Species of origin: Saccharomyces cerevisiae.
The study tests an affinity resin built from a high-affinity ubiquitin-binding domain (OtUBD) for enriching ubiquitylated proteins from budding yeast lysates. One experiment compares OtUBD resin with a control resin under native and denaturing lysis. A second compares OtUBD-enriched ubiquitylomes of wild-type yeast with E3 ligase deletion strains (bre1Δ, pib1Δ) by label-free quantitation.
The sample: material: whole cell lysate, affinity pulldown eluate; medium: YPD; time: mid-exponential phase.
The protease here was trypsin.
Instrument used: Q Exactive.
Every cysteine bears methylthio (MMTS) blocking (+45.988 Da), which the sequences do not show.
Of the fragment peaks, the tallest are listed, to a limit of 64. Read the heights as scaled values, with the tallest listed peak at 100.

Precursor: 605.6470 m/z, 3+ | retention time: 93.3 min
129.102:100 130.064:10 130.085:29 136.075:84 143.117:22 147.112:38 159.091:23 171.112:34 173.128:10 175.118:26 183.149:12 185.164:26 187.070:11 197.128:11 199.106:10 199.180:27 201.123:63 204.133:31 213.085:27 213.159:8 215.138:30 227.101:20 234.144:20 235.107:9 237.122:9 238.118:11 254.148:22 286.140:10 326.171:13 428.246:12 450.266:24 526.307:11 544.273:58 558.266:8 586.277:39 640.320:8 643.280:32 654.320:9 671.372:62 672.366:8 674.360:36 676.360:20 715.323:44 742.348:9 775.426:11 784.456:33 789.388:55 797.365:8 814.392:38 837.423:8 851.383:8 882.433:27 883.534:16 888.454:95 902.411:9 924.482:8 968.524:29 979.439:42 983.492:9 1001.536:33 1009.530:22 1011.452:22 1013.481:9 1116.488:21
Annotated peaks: 147.112: y1 | 197.128: y3(2+) | 450.266: y4 | 674.360: y6 | 789.388: y7 | 888.454: y8 | 1001.536: y9 | 715.323: b6 | 814.392: b7 | 129.102: y1-H2O | 130.085: y1-NH3 | 797.365: b7-NH3 | 201.123: a2
Best match: DIKDENVIVDSHGFVK
Probability: 99%
Mods: none; Bonds covered: 8 of 15; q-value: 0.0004; Taxon: Saccharomyces cerevisiae; Residues the ladder does not order: D1-N6, S11-H12, F14-V15